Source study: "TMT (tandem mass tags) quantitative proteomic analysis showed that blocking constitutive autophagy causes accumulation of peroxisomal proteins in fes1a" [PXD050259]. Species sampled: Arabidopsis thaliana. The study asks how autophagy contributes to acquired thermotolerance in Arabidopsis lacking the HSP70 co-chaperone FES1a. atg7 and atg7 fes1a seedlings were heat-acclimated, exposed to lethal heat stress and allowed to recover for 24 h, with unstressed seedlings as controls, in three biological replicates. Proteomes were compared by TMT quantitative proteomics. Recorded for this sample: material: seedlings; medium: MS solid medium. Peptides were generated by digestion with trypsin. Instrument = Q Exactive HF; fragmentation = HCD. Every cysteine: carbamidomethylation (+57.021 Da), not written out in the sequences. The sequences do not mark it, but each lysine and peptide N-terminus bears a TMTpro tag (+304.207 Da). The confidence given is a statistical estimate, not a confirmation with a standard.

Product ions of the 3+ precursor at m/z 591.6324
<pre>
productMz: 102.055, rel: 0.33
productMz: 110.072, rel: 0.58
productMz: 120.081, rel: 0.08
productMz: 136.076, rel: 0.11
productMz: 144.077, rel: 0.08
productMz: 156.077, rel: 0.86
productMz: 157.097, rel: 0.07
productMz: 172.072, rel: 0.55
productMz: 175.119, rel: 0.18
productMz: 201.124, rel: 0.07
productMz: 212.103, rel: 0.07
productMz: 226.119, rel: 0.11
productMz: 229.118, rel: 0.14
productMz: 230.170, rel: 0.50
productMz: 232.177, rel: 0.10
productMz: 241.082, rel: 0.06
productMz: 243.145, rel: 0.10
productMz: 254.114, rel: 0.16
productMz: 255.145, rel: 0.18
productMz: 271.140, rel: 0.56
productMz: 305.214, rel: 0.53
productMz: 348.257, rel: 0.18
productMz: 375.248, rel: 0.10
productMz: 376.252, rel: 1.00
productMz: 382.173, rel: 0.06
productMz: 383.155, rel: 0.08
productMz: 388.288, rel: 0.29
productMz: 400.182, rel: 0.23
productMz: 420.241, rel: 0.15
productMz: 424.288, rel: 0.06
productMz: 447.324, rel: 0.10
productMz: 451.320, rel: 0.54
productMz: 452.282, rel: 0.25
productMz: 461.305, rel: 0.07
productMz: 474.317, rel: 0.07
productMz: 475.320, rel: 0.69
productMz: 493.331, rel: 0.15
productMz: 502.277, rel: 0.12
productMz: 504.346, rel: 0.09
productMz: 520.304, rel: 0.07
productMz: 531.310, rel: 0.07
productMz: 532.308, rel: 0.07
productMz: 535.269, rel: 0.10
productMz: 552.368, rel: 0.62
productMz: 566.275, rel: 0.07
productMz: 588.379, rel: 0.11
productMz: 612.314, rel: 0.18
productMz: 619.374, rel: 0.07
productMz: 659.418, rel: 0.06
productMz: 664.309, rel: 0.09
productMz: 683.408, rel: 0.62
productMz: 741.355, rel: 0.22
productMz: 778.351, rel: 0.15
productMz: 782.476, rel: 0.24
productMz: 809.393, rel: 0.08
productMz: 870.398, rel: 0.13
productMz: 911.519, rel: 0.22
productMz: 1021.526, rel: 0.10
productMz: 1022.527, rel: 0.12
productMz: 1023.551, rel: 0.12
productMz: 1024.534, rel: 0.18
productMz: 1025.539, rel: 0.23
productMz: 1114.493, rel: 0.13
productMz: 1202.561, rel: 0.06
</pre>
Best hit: FCEEEDAKH
Reliability: 99%
Lower-ranked matches: none in contention
Modifications: only the fixed ones
Elemental formula: C64[13C]14H119N15[15N]4O25S
Calculated monoisotopic mass: 1771.8696 Da
Bonds covered: 7 of 8
Measured neutral mass: 1771.875 Da
Stretches of unproven order: E5-D6
Assigned peaks:
102.055 → immonium E
110.072 → immonium H
120.081 → immonium F
156.077 → y(1)
305.214 → whole tag
424.288 → a(1)
452.282 → b(1)
588.379 → y(2)
612.314 → b(2)
659.418 → y(3)
741.355 → b(3)
870.398 → b(4)